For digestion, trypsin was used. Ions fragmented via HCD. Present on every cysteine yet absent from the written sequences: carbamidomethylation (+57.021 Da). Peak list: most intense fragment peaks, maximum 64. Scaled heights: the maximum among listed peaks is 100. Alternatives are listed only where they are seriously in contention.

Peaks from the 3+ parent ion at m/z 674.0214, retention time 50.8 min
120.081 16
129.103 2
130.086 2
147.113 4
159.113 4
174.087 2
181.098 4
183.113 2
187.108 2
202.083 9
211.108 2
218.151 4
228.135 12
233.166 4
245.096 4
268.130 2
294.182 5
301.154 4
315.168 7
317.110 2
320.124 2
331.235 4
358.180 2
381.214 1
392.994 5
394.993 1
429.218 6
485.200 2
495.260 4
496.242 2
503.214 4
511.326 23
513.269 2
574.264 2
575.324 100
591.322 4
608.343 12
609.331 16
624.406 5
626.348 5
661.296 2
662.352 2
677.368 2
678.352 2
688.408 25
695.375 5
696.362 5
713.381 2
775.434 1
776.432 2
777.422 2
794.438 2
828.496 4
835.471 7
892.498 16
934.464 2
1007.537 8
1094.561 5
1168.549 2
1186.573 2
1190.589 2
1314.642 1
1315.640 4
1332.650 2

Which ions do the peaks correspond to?
imm(F): 120.081
y1-H2O: 129.103
y1-NH3: 130.086
y1: 147.113
int. SV-CO: 159.113
int. NS-CO: 174.087
int. SV: 187.108
int. NS: 202.083
b2-NH3: 211.108
y2: 218.151
b2: 228.135
int. PM[Oxidation]: 245.096
b3: 315.168
int. NSD: 317.110
int. DGF: 320.124
y3: 331.235
int. IPM[Oxidation]: 358.180
int. PM[Oxidation]LA: 429.218
b5-H2O: 495.260
b5-NH3: 496.242
y5-CH4SO: 511.326
b5: 513.269
y5: 575.324
b6-H2O: 608.343
b6-NH3: 609.331
y6-CH4SO: 624.406
b6: 626.348
y6: 688.408
b7-H2O: 695.375
b7-NH3: 696.362
b7: 713.381
b8-H2O: 794.438
y8-CH4SO: 828.496
y7: 835.471
y8: 892.498
y9: 1007.537
y10: 1094.561
b12-NH3: 1168.549
y11-H2O: 1190.589
b13-H2O: 1314.642
b13: 1332.650

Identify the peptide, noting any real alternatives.
- LNSPTLSVNSDGFIPM[Oxidation]LAK 99%

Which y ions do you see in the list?
y1, y2, y3, y5, y6, y7, y8, y9 and y10.

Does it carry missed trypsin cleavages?
Missed cleavages: none.

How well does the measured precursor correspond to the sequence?
The calculated m/z comes out at 674.0188, for an error of +3.8 ppm.

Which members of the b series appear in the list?
b2, b3, b5, b6, b7 and b13.